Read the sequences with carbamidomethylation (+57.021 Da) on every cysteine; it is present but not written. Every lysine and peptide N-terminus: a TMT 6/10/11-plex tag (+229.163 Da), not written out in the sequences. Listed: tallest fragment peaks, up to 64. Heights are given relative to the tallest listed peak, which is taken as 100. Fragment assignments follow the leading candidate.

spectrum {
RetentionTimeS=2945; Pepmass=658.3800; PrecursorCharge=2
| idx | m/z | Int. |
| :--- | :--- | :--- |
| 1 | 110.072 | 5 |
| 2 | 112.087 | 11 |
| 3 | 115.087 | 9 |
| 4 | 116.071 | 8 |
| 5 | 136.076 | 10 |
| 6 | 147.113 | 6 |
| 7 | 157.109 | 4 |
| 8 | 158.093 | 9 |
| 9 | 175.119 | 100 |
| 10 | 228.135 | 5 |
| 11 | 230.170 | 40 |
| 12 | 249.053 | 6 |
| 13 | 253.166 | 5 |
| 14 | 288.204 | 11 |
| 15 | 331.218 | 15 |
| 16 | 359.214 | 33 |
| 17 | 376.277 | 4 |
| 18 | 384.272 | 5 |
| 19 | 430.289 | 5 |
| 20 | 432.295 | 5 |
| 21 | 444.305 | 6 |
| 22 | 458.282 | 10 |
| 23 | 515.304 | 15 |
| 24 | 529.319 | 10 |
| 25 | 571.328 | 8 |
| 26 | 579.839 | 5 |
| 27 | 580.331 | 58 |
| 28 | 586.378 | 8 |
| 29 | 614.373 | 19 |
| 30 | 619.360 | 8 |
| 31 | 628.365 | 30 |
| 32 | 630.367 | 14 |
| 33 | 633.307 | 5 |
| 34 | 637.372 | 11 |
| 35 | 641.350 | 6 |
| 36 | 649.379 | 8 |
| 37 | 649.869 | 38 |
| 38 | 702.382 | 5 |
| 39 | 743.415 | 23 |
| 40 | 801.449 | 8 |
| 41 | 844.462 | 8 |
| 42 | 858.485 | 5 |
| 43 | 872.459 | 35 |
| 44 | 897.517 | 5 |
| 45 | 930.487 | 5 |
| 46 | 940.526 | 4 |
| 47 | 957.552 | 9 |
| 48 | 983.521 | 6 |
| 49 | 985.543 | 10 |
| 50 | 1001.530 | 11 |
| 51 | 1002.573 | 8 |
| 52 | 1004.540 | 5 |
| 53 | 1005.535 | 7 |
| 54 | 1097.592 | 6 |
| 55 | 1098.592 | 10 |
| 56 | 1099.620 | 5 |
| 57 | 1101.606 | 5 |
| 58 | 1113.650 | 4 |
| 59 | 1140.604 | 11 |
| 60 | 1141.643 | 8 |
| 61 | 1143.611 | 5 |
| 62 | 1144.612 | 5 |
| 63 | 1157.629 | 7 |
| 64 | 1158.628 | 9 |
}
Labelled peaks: 175.119: y1 +R, 331.218: y2 +R, 444.305: y3 +I, 858.485: y7, 957.552: y8 +V, 359.214: b1 +E, 458.282: b2 +V, 515.304: b3 +G, 614.373: b4 +V, 743.415: b5 +E, 872.459: b6 +E, 985.543: b7 +I, 1141.643: b8 +R, 571.328: b8++, 157.109: y1-H2O, 158.093: y1-NH3, 940.526: y8-NH3, 430.289: a2, 586.378: a4, 844.462: a6, 1113.650: a8, 649.379: p-H2O++, 649.869: p-NH3++, 112.087: immonium R-NH3, 230.170: intact tag
Interpretation: EVGVEEIRR
Est. probability: 0.99
Modified residues: only the fixed ones
Monoisotopic mass: 1314.7459 Da
Mass error: -0.3 ppm
Share of listed intensity explained: 56%
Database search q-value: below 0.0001
Observed mass: 1314.745 Da
Residues whose order the peaks leave open: none

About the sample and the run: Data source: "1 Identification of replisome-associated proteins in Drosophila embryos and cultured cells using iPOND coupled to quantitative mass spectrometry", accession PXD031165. Sample: Drosophila melanogaster. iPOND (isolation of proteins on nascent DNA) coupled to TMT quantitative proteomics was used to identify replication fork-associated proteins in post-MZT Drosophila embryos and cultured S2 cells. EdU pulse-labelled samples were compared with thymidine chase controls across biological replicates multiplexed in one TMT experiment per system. Recorded for this sample: extract: iPOND streptavidin pull-down of EdU-labelled nascent chromatin; multiplexed conditions: EdU pulse and thymidine chase replicates. The digestion used trypsin. Frag. method: HCD.